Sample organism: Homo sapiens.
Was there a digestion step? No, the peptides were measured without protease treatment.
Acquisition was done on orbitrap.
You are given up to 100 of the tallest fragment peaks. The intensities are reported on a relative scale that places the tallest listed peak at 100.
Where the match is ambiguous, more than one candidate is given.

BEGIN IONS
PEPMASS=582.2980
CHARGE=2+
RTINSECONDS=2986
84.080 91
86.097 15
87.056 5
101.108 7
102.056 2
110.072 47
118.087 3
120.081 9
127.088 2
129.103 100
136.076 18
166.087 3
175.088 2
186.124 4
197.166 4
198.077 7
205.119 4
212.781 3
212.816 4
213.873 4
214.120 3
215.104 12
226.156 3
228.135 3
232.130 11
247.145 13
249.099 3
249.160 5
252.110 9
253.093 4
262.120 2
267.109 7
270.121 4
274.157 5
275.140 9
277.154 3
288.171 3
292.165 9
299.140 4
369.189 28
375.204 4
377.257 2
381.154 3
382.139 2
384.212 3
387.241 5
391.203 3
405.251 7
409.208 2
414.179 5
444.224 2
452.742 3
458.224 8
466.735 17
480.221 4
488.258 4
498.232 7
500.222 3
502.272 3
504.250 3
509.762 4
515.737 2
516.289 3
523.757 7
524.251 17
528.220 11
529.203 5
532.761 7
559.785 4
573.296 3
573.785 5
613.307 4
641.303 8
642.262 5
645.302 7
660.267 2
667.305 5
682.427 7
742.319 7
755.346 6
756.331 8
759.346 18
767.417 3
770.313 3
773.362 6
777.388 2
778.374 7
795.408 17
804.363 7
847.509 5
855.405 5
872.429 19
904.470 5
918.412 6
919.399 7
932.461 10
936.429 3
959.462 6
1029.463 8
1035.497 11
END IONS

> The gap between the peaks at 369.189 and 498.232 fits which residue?
The peaks are 129.043 apart, matching glutamate (E) with residue mass 129.043.

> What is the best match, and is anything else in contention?
KYINFEHNV - very high

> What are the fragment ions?
84.080	imm K-NH3
86.097	imm L/I
87.056	imm N
101.108	a1
102.056	imm E
110.072	imm H
118.087	y1
120.081	imm F
136.076	imm Y
214.120	y2-H2O
215.104	y2-NH3
228.135	internal IN
232.130	y2
249.099	internal EH-H2O
249.160	internal YI-CO
252.110	internal HN
262.120	internal NF
267.109	internal EH
274.157	b2-H2O
275.140	b2-NH3
277.154	internal YI
292.165	b2
369.189	y3
375.204	internal INF
377.257	a3
381.154	internal EHN
387.241	b3-H2O
405.251	b3
414.179	internal FEH
458.224	b7-NH3 2+
466.735	b7 2+
480.221	y4-H2O
498.232	y4
502.272	b4-NH3
504.250	internal INFE
523.757	b8 2+
528.220	internal NFEH
573.296	precursor-H2O 2+
573.785	precursor-NH3 2+
645.302	y5
742.319	y6-NH3
759.346	y6
777.388	b6-H2O
778.374	b6-NH3
795.408	b6
855.405	y7-NH3
872.429	y7
904.470	a7
932.461	b7
1035.497	y8

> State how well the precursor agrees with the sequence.
Computed m/z 582.2958, giving +3.7 ppm error.

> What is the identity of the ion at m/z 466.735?
The peak at m/z 466.735 is b7 2+: the first 7 residues (KYINFEH), charge 2+.

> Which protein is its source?
Nuclear pore complex protein Nup160 (NUP160, Q12769), residues 420 to 428.

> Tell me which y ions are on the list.
y1, y2, y3, y4, y5, y6, y7 and y8.